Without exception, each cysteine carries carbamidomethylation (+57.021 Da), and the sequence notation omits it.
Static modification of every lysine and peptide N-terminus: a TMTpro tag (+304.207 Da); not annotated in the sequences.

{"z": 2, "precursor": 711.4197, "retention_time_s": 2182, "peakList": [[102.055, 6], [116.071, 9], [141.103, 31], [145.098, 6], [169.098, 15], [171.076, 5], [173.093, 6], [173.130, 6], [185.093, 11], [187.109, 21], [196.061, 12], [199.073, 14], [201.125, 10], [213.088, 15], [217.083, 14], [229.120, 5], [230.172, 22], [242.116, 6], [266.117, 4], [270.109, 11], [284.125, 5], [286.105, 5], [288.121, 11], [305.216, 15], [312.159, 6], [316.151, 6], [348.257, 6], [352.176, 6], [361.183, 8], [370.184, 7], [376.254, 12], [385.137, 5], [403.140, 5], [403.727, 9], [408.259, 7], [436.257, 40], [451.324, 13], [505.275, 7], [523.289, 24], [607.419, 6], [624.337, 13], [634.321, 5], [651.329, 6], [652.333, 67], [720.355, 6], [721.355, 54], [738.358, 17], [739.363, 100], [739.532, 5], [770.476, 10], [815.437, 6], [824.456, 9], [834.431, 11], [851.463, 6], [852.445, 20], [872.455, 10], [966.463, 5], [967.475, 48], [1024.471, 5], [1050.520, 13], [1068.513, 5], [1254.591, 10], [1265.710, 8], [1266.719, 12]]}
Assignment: AFEYGVK 90%
Formula: C55[13C]14H106N10[15N]4O17
Monoisotopic mass: 1420.8211 Da
Error: +2.6 ppm
Cleavages seen: 5 of 6
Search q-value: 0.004
Residues whose order the peaks leave open: F2-E3
Peak assignments: 102.055 E immonium, 305.216 tag ion, 348.257 a_1, 376.254 b_1, 451.324 y_1, 607.419 y_3, 770.476 y_4, 815.437 b_4, 872.455 b_5

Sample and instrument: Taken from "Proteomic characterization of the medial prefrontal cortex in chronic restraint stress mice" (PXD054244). The biological material was derived from Mus musculus. Sample conditions: material: medial prefrontal cortex. Peptides were produced with trypsin as the protease. Spectra from Orbitrap Fusion Lumos.